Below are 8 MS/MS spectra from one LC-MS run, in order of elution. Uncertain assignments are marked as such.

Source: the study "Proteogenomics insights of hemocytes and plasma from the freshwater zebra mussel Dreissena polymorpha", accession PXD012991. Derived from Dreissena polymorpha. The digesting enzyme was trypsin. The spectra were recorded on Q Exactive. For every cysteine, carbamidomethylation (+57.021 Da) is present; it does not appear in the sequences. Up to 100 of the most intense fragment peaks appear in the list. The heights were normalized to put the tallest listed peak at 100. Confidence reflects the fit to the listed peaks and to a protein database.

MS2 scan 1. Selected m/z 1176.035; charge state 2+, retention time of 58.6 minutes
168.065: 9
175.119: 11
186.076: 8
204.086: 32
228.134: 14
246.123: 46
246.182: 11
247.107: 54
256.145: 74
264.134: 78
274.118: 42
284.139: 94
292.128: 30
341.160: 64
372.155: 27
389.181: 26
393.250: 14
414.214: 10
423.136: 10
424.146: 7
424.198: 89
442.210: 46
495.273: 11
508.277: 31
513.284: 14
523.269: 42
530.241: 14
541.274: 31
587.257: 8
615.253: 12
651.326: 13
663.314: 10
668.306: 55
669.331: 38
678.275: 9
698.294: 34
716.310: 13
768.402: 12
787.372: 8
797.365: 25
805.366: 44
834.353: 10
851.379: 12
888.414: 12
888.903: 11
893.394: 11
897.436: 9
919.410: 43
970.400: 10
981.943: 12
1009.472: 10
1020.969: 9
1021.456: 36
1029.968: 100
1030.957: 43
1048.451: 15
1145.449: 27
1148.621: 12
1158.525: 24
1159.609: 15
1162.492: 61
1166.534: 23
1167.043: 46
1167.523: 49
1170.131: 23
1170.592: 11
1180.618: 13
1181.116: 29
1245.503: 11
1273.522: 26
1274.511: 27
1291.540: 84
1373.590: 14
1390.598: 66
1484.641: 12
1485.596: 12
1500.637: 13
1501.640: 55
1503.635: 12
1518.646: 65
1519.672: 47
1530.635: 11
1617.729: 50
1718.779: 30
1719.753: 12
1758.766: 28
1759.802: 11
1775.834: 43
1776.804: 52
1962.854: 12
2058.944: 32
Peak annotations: y2 +VK = 246.182 | y3 +F = 393.250 | y4 +D = 508.277 | y5 +C = 668.306 | y6 +H = 805.366 | y7 +N = 919.410 | y8 +E = 1048.451 | y9 +N = 1162.492 | y10 +E = 1291.540 | y11 +V = 1390.598 | y12 +Q = 1518.646 | y13 +V = 1617.729 | y14 +T = 1718.779 | y15^2+ +G = 888.414 | y17 +PW = 2058.944 | y17^2+ = 1029.968 | b2 +QY = 292.128 | b3 +P = 389.181 | y10-H2O = 1273.522 | y10-NH3 = 1274.511 | y11-NH3 = 1373.590 | y12-H2O = 1500.637 | y12-NH3 = 1501.640 | y14-NH3^2+ = 851.379 | y15-NH3 = 1758.766 | y17-H2O^2+ = 1020.969 | y17-NH3^2+ = 1021.456 | b2-H2O = 274.118 | b3-NH3 = 372.155 | b5-NH3 = 615.253 | b6-NH3 = 716.310 | b16-H2O^2+ = 970.400 | a2 = 264.134 | precursor-H2O^2+ = 1166.534 | internal-VQ = 228.134 | internal-PW-CO = 256.145 | internal-PW = 284.139 | internal-PWG = 341.160 | internal-CDF = 423.136 | internal-PWGT = 442.210 | internal-PWGTV = 541.274 | internal-PWGTVQ = 669.331 | precursor-H2O^2+ M+1 = 1167.043
First choice: QYPWGTVQVENENHCDFVK isolated at M+1
Confidence: 0.99

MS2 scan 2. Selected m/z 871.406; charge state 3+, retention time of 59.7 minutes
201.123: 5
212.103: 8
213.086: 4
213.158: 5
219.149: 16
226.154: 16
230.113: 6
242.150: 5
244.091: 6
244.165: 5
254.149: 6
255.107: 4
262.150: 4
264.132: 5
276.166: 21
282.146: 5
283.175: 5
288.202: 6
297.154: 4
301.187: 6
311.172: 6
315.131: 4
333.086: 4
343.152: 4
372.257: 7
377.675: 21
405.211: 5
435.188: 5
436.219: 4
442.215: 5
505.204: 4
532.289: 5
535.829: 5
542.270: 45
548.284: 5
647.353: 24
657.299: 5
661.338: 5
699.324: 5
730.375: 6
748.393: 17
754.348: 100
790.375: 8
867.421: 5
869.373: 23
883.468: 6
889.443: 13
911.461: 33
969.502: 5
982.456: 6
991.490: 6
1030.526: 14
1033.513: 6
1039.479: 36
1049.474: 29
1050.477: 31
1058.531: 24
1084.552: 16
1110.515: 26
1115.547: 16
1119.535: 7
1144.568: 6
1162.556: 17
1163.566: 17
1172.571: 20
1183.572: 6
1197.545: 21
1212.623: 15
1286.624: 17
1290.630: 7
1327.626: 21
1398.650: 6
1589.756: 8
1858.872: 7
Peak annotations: y3 +PKK = 372.257 | y4 +C = 532.289 | y5 +E = 661.338 | y6 +E = 790.375 | y7 +V = 889.443 | y8 +C = 1049.474 | y9 +I = 1162.556 | y10 +Q = 1290.630 | y13 +PTT = 1589.756 | b5 = 442.215 | y7-H2O^2+ = 436.219 | y9-H2O = 1144.568 | y8 M+1 = 1050.477 | y9 M+1 = 1163.566
First choice: MGPGVFVDGCPTTQICVEECPKK isolated at M+3
Confidence: 0.90

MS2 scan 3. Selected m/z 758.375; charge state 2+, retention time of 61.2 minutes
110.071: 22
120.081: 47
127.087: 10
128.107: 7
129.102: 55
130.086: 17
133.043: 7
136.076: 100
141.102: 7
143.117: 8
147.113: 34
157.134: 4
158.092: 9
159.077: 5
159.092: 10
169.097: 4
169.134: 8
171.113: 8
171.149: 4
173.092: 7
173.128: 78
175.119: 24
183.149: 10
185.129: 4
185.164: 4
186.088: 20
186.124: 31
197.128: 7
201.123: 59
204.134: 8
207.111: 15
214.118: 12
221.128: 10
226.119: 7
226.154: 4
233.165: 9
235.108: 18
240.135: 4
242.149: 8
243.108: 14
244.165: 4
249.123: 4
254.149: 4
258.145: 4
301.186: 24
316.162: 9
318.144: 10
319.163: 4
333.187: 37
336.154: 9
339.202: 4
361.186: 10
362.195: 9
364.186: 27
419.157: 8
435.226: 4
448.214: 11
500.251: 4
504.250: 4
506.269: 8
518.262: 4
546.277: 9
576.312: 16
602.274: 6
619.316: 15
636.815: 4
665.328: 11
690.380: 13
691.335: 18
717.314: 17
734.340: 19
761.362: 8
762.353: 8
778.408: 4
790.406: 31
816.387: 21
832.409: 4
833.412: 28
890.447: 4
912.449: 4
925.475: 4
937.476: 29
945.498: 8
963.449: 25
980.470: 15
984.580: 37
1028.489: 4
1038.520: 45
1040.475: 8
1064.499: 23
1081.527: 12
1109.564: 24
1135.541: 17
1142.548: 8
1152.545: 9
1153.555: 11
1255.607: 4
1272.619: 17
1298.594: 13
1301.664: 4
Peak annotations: y1 +R = 175.119 | y3 +TG = 333.187 | y4 +D = 448.214 | y5 +K(carb) = 619.316 | y6 +D = 734.340 | y7 +V = 833.412 | y8 +F = 980.470 | y9 +T = 1081.527 | b2 +SI = 201.123 | b3 +Y = 364.186 | b4 +A = 435.226 | y1-NH3 = 158.092 | y3-NH3 = 316.162 | y6-NH3 = 717.314 | y7-NH3 = 816.387 | y8-NH3 = 963.449 | y9-NH3 = 1064.499 | y10-NH3 = 1135.541 | y11-NH3 = 1298.594 | b5-H2O = 518.262 | b6-H2O = 665.328 | a2 = 173.128 | internal-TG = 159.077 | internal-AT = 173.092 | internal-YA-CO = 207.111 | internal-TF-CO = 221.128 | internal-YA = 235.108 | internal-TF = 249.123 | internal-YAT-H2O = 318.144 | internal-YAT = 336.154 | immonium F = 120.081 | immonium Y = 136.076
First choice: SIYATFVDK(carb)DTGR
Confidence: 0.90

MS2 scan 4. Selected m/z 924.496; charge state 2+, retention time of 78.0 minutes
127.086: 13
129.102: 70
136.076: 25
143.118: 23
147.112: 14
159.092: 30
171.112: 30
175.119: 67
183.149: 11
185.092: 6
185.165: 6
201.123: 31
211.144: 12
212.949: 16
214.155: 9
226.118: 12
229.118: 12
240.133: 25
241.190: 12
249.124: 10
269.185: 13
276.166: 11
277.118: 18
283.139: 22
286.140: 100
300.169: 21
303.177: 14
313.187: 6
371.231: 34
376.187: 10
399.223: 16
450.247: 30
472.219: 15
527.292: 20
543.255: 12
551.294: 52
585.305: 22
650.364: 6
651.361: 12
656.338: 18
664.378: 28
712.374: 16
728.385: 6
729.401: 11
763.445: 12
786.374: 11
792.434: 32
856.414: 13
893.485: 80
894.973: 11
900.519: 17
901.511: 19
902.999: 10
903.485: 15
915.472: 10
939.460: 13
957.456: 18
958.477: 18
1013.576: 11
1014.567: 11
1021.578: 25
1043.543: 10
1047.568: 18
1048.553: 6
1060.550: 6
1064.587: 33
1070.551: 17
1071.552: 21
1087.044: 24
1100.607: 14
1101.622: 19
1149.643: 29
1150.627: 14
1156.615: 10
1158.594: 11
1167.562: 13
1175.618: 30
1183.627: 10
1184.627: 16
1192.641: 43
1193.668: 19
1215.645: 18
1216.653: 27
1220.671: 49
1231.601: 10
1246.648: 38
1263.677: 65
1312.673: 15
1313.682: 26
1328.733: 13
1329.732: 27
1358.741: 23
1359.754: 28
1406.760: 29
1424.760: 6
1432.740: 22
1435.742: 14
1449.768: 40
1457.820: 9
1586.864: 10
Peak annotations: y1 +R = 175.119 | y2 +Q = 303.177 | y3 +F = 450.247 | y4 +T = 551.294 | y5 +L = 664.378 | y6 +Q = 792.434 | y7 +T = 893.485 | y8 +K(carb) = 1064.587 | y9 +Q = 1192.641 | y10 +A = 1263.677 | y11 +W = 1449.768 | b2 +GL = 171.112 | b3 +D = 286.140 | b4 +I = 399.223 | b5 +W = 585.305 | b6 +A = 656.338 | y8-NH3 = 1047.568 | y9-NH3 = 1175.618 | y10-NH3 = 1246.648 | y11-NH3 = 1432.740 | b10-NH3 = 1167.562 | a2 = 143.118 | a4 = 371.231 | precursor-H2O^2+ = 915.472 | internal-LD-CO = 201.123 | internal-LD = 229.118 | internal-TF = 249.124 | internal-IW = 300.169 | immonium W = 159.092
First choice: GLDIWAQK(carb)TQLTFQR
Confidence: 0.90

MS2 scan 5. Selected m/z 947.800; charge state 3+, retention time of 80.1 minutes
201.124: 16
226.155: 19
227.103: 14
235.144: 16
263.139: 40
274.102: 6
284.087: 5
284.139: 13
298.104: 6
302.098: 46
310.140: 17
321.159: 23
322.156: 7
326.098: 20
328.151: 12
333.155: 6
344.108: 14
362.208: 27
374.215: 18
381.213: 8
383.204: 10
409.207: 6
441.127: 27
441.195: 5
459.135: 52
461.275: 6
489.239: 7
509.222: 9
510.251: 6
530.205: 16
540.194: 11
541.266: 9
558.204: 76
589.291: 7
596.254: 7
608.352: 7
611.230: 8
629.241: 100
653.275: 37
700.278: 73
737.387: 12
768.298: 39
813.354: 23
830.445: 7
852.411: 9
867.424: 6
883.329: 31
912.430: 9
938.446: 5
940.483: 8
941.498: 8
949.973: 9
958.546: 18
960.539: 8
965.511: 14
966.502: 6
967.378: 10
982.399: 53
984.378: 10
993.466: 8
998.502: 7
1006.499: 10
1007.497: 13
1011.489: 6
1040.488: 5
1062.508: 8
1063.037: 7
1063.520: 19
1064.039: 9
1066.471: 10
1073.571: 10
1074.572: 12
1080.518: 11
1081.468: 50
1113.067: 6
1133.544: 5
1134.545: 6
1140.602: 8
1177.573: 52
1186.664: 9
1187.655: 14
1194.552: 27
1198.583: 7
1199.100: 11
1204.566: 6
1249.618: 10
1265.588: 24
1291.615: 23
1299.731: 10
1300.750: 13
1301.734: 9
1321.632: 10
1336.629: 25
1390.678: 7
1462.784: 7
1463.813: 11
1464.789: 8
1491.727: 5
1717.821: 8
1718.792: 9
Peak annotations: y3 +SFK = 381.213 | y4 +E = 510.251 | y6 +NL = 737.387 | y7 +D = 852.411 | y9 +DL = 1080.518 | y10 +P = 1177.573 | y10^2+ = 589.291 | y11 +N = 1291.615 | y12 +V = 1390.678 | y13 +T = 1491.727 | y15 +PE = 1717.821 | b2 +VY = 263.139 | b3 +V = 362.208 | b4 +V = 461.275 | b8 = 867.424 | b10 +SG = 1011.489 | y9-H2O = 1062.508 | b10-H2O = 993.466 | a2 = 235.144
First choice: VYVVYGDASGIPETVNPDLDNLESFK
Confidence: 0.75
Other contenders: something unlisted (0.25)

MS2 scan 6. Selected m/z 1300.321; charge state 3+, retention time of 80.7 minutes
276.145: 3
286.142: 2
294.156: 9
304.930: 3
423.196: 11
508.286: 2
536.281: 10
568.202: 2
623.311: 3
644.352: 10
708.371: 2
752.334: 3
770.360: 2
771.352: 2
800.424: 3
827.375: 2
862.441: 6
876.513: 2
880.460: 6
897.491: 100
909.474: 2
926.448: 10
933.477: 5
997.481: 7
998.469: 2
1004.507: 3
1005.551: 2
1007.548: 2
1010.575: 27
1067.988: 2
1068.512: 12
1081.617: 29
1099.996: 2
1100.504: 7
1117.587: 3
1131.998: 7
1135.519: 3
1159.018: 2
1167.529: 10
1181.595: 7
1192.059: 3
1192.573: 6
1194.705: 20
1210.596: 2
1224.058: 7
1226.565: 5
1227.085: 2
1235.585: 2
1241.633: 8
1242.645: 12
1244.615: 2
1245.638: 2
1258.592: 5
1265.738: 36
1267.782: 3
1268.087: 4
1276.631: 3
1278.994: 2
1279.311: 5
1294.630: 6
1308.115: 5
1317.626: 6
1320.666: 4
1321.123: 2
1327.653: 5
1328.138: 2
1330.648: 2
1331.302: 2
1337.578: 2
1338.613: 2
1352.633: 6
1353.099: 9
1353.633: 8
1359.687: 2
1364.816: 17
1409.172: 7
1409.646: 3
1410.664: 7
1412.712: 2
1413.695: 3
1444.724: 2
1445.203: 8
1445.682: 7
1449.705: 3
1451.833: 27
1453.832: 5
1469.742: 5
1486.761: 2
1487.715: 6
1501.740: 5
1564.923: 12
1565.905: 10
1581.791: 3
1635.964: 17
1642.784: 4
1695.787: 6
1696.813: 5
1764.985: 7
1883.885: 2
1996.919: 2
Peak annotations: -
First choice: unidentified

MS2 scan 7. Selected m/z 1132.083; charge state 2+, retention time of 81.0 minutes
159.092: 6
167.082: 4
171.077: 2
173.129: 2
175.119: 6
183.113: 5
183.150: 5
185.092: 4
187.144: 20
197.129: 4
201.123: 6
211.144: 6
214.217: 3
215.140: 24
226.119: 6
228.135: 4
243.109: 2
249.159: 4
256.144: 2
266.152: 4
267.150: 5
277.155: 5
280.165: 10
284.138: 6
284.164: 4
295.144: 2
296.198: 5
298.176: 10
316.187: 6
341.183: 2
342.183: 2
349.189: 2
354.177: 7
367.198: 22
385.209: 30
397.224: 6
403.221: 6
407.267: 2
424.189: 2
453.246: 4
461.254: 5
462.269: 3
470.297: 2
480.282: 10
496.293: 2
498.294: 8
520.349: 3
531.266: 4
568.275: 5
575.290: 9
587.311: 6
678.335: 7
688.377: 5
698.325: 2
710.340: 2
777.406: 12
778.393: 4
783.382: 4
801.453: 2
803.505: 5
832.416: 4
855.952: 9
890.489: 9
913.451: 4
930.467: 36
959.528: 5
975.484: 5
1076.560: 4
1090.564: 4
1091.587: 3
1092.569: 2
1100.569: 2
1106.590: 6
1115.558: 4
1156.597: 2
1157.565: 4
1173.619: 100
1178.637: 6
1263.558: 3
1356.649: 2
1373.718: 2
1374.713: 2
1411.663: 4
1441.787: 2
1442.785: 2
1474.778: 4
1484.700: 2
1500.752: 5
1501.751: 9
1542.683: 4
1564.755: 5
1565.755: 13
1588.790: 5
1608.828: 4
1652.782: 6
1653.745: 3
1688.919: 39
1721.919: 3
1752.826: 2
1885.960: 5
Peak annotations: y3 +WQK = 461.254 | y4 +N = 575.290 | y5 +I = 688.377 | y6 +I = 801.453 | y8 +GT = 959.528 | y9 +M = 1090.564 | y13 = 1564.755 | b2 +VT = 201.123 | b5 +LPS = 498.294 | y13-CH4SO = 1500.752 | b2-H2O = 183.113 | b3-H2O = 296.198 | b5-H2O = 480.282 | a2 = 173.129 | a5 = 470.297 | immonium W = 159.092 | y13-CH4SO M+1 = 1501.751 | y13 M+1 = 1565.755
First choice: VTLPSLSPTM(ox)EMGTIINWQK isolated at M+1
Confidence: 0.80
Other contenders: VTLPSLSPTMEM(ox)GTIINWQK isolated at M+1 (0.05)
Positional isomers that this scan does not fully resolve.

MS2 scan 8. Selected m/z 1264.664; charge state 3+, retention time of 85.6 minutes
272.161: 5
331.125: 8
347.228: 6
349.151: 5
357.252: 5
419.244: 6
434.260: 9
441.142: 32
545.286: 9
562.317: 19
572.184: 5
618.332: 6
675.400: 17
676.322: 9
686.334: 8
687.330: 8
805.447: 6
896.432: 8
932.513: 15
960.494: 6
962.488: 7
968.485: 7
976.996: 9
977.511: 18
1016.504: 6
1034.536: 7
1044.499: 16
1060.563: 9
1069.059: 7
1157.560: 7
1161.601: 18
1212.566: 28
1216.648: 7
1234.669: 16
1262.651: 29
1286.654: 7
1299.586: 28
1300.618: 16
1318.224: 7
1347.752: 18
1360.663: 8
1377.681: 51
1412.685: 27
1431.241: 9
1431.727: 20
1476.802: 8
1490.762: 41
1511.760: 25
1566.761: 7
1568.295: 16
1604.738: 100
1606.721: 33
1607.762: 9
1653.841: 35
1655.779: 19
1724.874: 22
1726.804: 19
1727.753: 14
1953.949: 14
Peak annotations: y3 +SLK = 347.228 | y4 +S = 434.260 | y5 +Q = 562.317 | y6 +I = 675.400 | y8 +QE = 932.513 | y9 +Q = 1060.563 | y10 +T = 1161.601 | y11 +T = 1262.651 | y12 +D = 1377.681 | y13 +L = 1490.762 | y14 +Y = 1653.841 | y15 +A = 1724.874 | b3 +LSA = 272.161 | b11 = 1234.669 | b12 +L = 1347.752 | b17^2+ = 976.996 | b19^2+ +LA = 1069.059 | y5-NH3 = 545.286 | y12-NH3 = 1360.663 | b11-H2O = 1216.648 | b17-NH3^2+ = 968.485 | internal-SQD = 331.125
First choice: LSALKDLHEQVLQFSQDLAYLDTTQQEIQSSLK isolated at M+2
Confidence: 0.95